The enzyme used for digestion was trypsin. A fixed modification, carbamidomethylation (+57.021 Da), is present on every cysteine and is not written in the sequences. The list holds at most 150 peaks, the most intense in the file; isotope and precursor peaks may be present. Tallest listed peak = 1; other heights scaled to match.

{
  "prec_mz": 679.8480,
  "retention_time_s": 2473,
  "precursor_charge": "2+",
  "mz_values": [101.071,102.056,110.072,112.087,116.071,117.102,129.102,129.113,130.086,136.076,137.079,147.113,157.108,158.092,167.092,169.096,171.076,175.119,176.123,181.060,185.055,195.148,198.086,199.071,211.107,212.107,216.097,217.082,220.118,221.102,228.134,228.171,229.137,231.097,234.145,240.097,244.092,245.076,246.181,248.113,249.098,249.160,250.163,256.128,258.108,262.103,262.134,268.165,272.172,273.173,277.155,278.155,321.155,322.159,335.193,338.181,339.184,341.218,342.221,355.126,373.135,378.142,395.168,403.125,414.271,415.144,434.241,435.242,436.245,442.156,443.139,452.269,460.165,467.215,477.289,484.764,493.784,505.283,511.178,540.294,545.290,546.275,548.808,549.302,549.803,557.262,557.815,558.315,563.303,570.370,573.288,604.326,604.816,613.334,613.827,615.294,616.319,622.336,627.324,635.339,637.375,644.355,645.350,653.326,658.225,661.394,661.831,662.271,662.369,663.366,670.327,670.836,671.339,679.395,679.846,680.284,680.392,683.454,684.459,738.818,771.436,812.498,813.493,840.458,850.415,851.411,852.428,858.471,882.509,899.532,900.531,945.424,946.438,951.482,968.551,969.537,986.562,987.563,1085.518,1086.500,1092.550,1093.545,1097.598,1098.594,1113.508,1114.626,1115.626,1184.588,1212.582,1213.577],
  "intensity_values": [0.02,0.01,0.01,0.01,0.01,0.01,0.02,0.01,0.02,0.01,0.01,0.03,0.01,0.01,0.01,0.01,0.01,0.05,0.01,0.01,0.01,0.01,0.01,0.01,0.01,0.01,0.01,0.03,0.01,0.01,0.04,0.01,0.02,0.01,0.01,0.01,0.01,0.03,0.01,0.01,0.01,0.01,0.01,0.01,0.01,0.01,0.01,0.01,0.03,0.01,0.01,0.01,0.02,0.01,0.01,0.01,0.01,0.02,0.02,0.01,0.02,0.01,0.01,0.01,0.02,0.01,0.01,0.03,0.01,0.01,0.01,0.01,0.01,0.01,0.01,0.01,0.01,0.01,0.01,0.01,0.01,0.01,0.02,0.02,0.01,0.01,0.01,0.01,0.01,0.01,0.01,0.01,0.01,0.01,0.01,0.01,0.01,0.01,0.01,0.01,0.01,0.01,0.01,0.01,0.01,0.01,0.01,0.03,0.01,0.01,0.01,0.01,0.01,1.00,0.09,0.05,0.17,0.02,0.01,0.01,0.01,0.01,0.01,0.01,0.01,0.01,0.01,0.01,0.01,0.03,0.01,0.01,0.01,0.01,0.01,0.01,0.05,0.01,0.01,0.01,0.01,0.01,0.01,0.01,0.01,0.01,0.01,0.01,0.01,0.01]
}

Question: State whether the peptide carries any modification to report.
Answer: The answer is no.

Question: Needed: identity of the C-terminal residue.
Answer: It is lysine (K).

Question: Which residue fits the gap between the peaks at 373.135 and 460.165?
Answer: Between the peaks lies a gap of 87.030, matching serine (S), for which the residue mass is 87.032.

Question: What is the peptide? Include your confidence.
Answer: DEQSSELRPAVK [high]

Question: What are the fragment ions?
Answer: immonium Q = 101.071, immonium E = 102.056, immonium R-NH3 = 112.087, y1-H2O = 129.102, immonium R = 129.113, y1-NH3 = 130.086, y1 = 147.113, int(PA) = 169.096, int(QS-H2O) = 198.086, int(QS) = 216.097, a2 = 217.082, y2-H2O = 228.171, int(EQ-H2O) = 240.097, b2 = 245.076, y2 = 246.181, int(EQ) = 258.108, int(PAV) = 268.165, b3-H2O = 355.126, b3 = 373.135, y4 = 414.271, b4-H2O = 442.156, b4-NH3 = 443.139, b4 = 460.165, y9^2 = 493.784, y10-H2O^2 = 548.808, y10-NH3^2 = 549.302, y10-NH3^2 13C = 549.803, b10^2 = 557.262, y10^2 = 557.815, y10^2 13C = 558.315, y5 = 570.370, y11-H2O^2 = 613.334, y11-NH3^2 = 613.827, y11^2 = 622.336, b6-H2O = 658.225, prec-H2O^2 = 670.836, prec-H2O^2 13C = 671.339, prec^2 = 679.846, y6 = 683.454, y6 13C = 684.459, y7 = 812.498, y8-NH3 = 882.509, y8 = 899.532, y8 13C = 900.531, b8 = 945.424, y9-H2O = 968.551, y9-NH3 = 969.537, y9 = 986.562, y9 13C = 987.563, a10 = 1085.518, y10-NH3 = 1097.598, y10-NH3 13C = 1098.594, b10 = 1113.508, y10 = 1114.626, y10 13C = 1115.626, a11 = 1184.588, b11 = 1212.582, b11 13C = 1213.577

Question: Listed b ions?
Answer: b2, b3, b4, b8, b10 and b11.

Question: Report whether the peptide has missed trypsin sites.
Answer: The peptide contains none.

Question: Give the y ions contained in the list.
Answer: y1, y2, y4, y5, y6, y7, y8, y9, y10 and y11.

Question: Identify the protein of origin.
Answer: Myelin protein P0 (Mpz, A0A5F8MPM4), residues 280 to 291.